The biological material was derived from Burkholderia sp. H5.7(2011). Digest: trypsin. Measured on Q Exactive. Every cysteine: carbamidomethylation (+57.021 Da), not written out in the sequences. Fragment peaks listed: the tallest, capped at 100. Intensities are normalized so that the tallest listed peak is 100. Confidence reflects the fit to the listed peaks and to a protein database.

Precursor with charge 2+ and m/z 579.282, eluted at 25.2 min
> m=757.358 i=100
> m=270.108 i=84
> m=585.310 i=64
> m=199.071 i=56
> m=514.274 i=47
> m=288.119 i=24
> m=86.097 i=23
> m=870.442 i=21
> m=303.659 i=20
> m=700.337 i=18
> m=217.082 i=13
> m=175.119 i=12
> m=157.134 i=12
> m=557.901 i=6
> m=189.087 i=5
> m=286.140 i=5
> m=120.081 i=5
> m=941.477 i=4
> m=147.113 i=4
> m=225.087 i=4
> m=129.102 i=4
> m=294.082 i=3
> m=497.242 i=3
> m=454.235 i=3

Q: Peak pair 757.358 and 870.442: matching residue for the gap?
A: gap=113.084; residue=leucine or isoleucine (L/I); residue mass=113.084

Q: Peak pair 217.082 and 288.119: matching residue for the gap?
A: A difference of 71.037 is observed; it matches alanine (A), residue mass 71.037.

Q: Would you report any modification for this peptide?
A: No, none to report.

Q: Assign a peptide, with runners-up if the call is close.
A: DTALGDAPGGGAR - confident

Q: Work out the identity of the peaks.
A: 86.097 is Imm-L/I, 175.119 is y1, 189.087 is a2, 199.071 is b2-H2O, 217.082 is b2, 270.108 is b3-H2O, 286.140 is int(LGD), 288.119 is b3, 497.242 is y6-NH3, 514.274 is y6, 585.310 is y7, 700.337 is y8, 757.358 is y9, 870.442 is y10, 941.477 is y11

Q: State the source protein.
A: Lipoprotein (NCTC10661_01416, A0AAE8NBW0, Burkholderia cepacia), residues 834 to 846 (not unique: other genes encoding it, 3).

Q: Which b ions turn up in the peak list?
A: b2 and b3.

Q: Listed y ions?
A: y1, y6, y7, y8, y9, y10 and y11.